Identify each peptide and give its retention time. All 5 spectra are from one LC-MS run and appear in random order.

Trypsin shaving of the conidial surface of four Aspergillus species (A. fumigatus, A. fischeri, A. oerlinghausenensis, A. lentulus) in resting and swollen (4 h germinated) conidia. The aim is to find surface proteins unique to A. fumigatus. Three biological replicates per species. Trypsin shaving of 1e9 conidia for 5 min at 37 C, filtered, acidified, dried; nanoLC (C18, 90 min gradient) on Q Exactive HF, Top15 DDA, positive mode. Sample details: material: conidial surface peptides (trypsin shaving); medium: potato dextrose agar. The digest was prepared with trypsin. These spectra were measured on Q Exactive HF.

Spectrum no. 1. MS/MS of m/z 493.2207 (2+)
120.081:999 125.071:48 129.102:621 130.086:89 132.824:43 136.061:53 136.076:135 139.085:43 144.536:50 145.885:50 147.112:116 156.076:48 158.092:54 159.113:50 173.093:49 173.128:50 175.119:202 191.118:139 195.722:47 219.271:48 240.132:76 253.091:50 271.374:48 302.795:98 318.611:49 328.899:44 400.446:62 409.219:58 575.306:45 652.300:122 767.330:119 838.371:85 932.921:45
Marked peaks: 175.119 = y1 | 409.219 = y3 | 652.300 = y5 | 767.330 = y6 | 838.371 = y7 | 158.092 = y1-NH3 | 191.118 = a2 | 120.081 = F immonium
Suggested sequence: FADENFSR
Certainty: firm, 99%
Recorded at 32.9 min

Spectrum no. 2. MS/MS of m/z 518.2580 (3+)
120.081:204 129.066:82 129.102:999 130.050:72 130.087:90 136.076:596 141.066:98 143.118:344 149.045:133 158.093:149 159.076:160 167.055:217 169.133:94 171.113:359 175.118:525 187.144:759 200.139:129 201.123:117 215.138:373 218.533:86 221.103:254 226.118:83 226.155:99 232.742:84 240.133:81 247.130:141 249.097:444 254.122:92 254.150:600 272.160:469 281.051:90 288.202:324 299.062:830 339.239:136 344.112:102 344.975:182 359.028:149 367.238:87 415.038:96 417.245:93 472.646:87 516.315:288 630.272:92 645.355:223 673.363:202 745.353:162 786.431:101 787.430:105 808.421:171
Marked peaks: 175.118 = y1 | 288.202 = y2 | 417.245 = y3 | 516.315 = y4 | 645.355 = y5 | 808.421 = y6 | 745.353 = b7 | 158.093 = y1-NH3 | 226.118 = b2-NH3 | 136.076 = Y immonium
Suggested sequence: KNSETGQYEVEIR
Certainty: firm, 99%
Recorded at 36.7 min

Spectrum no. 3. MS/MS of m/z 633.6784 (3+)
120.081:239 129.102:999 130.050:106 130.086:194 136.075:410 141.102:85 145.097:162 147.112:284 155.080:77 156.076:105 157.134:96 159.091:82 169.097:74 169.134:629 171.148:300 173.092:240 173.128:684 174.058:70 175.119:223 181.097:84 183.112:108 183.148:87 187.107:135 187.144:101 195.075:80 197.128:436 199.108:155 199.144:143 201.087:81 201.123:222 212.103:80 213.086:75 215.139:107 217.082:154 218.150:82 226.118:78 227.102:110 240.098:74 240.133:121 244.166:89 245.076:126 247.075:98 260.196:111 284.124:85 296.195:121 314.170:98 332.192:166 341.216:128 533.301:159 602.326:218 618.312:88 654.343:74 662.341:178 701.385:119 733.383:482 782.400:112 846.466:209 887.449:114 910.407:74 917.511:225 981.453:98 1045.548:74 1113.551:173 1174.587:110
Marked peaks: 147.112 = y1 | 533.301 = y4 | 662.341 = y5 | 733.383 = y6 | 846.466 = y7 | 917.511 = y8 | 1045.548 = y9 | 1174.587 = y10 | 201.123 = b2 | 129.102 = y1-H2O | 130.086 = y1-NH3 | 183.112 = b2-H2O | 173.128 = a2 | 296.195 = internal VPV | 314.170 = internal LAE | 654.343 = internal PVVTQE
Suggested sequence: TVPVVTQEQALAEERTK
Certainty: firm, 99%
Recorded at 42.5 min

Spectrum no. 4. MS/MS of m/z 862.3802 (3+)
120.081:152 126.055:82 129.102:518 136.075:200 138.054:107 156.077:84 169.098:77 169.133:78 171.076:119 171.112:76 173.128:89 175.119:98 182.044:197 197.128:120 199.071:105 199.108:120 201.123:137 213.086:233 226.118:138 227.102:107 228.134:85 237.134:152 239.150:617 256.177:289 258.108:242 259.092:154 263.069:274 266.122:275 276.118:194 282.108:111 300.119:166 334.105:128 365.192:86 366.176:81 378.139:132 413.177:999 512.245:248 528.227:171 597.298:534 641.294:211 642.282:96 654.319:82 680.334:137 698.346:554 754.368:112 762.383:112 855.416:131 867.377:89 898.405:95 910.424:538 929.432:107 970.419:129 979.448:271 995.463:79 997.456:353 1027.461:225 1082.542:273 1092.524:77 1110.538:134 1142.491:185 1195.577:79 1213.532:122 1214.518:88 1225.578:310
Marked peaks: 276.118 = y2 | 413.177 = y3 | 512.245 = y4 | 641.294 = y5 | 754.368 = y6 | 855.416 = y7 | 1027.461 = y9 | 1142.491 = y10 | 1213.532 = y11 | 256.177 = b2 | 597.298 = b5 | 698.346 = b6 | 910.424 = b8 | 997.456 = b9 | 1110.538 = b10 | 1225.578 = b11 | 258.108 = y2-H2O | 259.092 = y2-NH3 | 239.150 = b2-NH3 | 120.081 = b2-NH3²⁺ | 680.334 = b6-H2O | 979.448 = b9-H2O | 1092.524 = b10-H2O | 1082.542 = a10 | 171.112 = internal TP-CO | 173.128 = internal SL-CO | 199.108 = internal TP | 201.123 = internal SL | 213.086 = internal PD | 227.102 = internal PE | 237.134 = internal VH | 263.069 = internal DM(ox) | 266.122 = internal HQ | 282.108 = internal PDS-H2O | 300.119 = internal PDS | 334.105 = internal DM(ox)A | 365.192 = internal VHQ | 366.176 = internal EVH | 528.227 = internal PDSLD
Suggested sequence: VRPEDTPDSLDM(ox)ADGDTLEVHQE
Certainty: firm, 99%
Recorded at 43.1 min

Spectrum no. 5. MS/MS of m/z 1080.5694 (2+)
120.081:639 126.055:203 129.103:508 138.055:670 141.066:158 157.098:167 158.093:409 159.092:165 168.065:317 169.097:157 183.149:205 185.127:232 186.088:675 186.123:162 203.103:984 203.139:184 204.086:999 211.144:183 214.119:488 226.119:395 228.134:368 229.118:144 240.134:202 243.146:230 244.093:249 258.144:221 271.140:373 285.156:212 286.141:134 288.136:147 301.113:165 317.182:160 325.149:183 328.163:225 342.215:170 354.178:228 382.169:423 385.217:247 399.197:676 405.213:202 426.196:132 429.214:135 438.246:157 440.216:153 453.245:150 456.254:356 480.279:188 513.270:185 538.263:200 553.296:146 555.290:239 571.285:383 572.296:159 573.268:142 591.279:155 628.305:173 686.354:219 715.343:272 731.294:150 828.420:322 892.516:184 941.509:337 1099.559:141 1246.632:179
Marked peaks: 203.139 = y2 | 317.182 = y3 | 385.217 = b4 | 456.254 = b5 | 571.285 = b6 | 628.305 = b7 | 715.343 = b8 | 828.420 = b9 | 941.509 = b10 | 1099.559 = b12 | 1246.632 = b13 | 185.127 = y2-H2O | 513.270 = y6-NH3 | 438.246 = b5-H2O | 214.119 = internal GVG | 240.134 = internal GSL-H2O | 244.093 = internal ADG | 258.144 = internal GSL | 271.140 = internal GVN | 285.156 = internal VNA | 286.141 = internal VEG | 328.163 = internal GGVN | 405.213 = internal GTFV | 120.081 = F immonium
Suggested sequence: AANKADGSLIGTFVEGVGGVNAL
Certainty: firm, 99%
Recorded at 61.2 min